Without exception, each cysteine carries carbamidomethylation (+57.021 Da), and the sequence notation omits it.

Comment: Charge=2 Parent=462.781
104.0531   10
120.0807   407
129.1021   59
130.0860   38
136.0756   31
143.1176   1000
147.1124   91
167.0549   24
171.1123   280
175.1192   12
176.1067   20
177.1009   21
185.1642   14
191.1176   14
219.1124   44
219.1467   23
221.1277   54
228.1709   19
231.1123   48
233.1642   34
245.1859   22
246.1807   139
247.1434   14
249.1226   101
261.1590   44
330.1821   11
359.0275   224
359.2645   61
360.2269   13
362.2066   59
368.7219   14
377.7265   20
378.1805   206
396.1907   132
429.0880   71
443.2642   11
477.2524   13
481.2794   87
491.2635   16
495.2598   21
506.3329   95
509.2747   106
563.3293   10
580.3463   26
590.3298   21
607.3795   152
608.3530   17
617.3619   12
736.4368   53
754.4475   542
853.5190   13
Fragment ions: 147.1124 [y1], 246.1807 [y2], 359.2645 [y3], 506.3329 [y4], 607.3795 [y5], 754.4475 [y6], 377.7265 [y6^2], 853.5190 [y7], 171.1123 [b2], 129.1021 [y1-18], 130.0860 [y1-17], 228.1709 [y2-18], 736.4368 [y6-18], 368.7219 [y6-18^2], 143.1176 [a2], 219.1467 [internal VF-28], 221.1277 [internal FT-28], 231.1123 [internal FT-18], 233.1642 [internal FI-28], 247.1434 [internal VF], 249.1226 [internal FT], 261.1590 [internal FI], 360.2269 [internal FIV], 362.2066 [internal TFI], 378.1805 [internal FTF-18], 396.1907 [internal FTF], 495.2598 [internal VFTF], 509.2747 [internal FTFI], 120.0807 [Imm-F]
Suggested sequence: AVFTFIVK
Match probability: 0.99
PTMs: none
Molecular formula: C47H73N9O10
Backbone bonds with an ion: 7 of 7
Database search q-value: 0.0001
Observed mass: 923.547 Da
Residues whose order the peaks leave open: none

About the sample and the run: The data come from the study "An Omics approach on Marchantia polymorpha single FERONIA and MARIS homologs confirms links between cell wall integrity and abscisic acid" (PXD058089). Source species: Marchantia polymorpha. Peptides were produced with trypsin as the protease. The peptide ions were fragmented by HCD; the mass spectrometer was Q Exactive Plus.